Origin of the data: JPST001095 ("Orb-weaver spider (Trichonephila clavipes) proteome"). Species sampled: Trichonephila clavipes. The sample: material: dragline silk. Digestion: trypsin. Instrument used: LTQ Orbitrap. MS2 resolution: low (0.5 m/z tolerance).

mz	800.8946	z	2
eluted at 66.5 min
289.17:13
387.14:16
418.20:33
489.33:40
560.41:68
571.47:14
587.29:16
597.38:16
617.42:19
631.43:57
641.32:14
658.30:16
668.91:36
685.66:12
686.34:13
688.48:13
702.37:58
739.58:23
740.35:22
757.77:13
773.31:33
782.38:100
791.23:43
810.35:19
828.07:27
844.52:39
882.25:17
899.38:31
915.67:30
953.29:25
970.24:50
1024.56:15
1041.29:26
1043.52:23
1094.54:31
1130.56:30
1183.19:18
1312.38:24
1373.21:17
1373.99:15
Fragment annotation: 289.17 is y3 +GGR, 418.20 is y4 +E, 489.33 is y5 +A, 560.41 is y6 +A, 631.43 is y7 +A, 702.37 is y8 +A, 773.31 is y9 +A, 387.14 is y9 2+, 844.52 is y10 +A, 899.38 is b11, 970.24 is b12 +A, 1041.29 is b13 +A, 1312.38 is b16 +AAE, 810.35 is b10-H2O, 882.25 is b11-NH3, 953.29 is b12-NH3, 1024.56 is b13-NH3, 1094.54 is b14-H2O
Likeliest peptide: GRGLGGDSGAAAAAAEGGR (confident, 99%)
Modifications: none
Calculated monoisotopic mass: 1599.7713 Da
Precursor mass error: +2.1 ppm
Cleavages seen: 8 of 18
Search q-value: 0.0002
Source protein: Major ampullate spidroin 3C variant 1 (MaSp3C1, A0A8X7BMM6)
Residues: 874-892
Taxon: Trichonephila clavipes
Neutral mass: 1599.775 Da